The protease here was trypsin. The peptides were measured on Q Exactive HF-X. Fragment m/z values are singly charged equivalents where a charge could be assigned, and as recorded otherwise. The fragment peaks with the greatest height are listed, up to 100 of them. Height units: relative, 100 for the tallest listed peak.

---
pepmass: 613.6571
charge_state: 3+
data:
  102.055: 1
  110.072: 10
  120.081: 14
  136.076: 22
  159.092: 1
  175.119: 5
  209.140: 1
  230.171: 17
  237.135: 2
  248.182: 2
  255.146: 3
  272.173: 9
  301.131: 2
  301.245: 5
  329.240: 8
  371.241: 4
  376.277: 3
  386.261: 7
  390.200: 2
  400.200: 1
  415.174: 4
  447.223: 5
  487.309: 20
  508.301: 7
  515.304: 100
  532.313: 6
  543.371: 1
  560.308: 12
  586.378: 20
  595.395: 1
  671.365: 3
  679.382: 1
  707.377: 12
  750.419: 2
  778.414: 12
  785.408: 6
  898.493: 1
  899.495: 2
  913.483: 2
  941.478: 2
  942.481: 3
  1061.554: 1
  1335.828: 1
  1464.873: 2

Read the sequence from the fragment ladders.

The precursor's neutral mass is 1837.949 Da, given m/z 613.6571 and charge 3+.

y ladder, starting at 19.018 for water plus a proton, read from the C-terminus:
y1 175.119: +156.101 = R
y2 272.173: +97.054 = P
y3 371.241: +99.068 = V
y4 508.301: +137.060 = H
y5 671.365: +163.064 = Y
y6 785.408: +114.043 = N
y7 898.493: +113.085 = L/I
y8 1061.554: +163.061 = Y
Between the last y ion and the whole peptide (MH+): 777.40 = a stretch of undetermined residues

b-ion ladder, read starting at the N-terminus, from a single proton (1.007):
b1 390.200: +389.193 = C(+57.02) with the terminal +229.16
b2 447.223: +57.023 = G
b3 560.308: +113.085 = L/I
b4 707.377: +147.069 = F
b5 778.414: +71.037 = A
b6 941.478: +163.064 = Y

The peptide [TMT6plex]-C[Carbamidomethyl]GIFAYLNYHVPR is the match, with a theoretical mass of 1837.950 Da. The mass differences alone cannot distinguish L from I.

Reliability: 0.99
What each peak is: 136.08 Imm-Y | 230.17 intact tag | 120.08 Imm-F | 707.38 b4 | 778.41 b5 | 560.31 b3 | 110.07 Imm-H | 272.17 y2 | 508.30 y4 | 532.31 a3 | 785.41 y6 | 175.12 y1 | 447.22 b2 | 371.24 y3 | 415.17 internal NYH | 255.15 y2-NH3 | 671.37 y5 | 301.13 internal YH | 390.20 b1 | 237.14 internal HV | 750.42 a5 | 941.48 b6 | 913.48 a6 | 209.14 internal HV-CO | 679.38 a4 | 400.20 internal YHV | 898.49 y7 | 1061.55 y8